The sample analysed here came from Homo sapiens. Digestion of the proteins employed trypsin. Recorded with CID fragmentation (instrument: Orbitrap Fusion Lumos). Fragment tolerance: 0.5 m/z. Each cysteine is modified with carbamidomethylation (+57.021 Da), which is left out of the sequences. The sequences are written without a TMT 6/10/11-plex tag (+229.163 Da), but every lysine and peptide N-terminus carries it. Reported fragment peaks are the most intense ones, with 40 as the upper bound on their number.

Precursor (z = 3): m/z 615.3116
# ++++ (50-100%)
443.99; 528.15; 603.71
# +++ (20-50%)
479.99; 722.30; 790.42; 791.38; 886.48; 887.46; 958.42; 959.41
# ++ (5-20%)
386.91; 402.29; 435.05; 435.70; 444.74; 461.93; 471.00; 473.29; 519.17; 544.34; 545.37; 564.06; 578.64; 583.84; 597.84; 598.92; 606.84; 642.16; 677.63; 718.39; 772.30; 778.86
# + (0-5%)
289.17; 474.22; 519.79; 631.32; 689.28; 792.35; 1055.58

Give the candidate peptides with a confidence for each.
CDPSTPAPASSAALNR [99%]

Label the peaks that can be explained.
289.17: y2 +NR, 402.29: y3 +L, 473.29: y4 +A, 544.34: y5 +A, 631.32: y6 +S, 718.39: y7 +S, 886.48: y9 +PA, 443.99: y9^2, 578.64: y12^2 +TPA, 689.28: b4, 790.42: b5 +T, 887.46: b6 +P, 958.42: b7 +A, 1055.58: b8 +P, 564.06: b9^2 +A, 722.30: b13^2, 778.86: b14^2 +L, 677.63: b12-H2O^2, 528.15: y11^2 or b8^2, 474.22: y4 iso1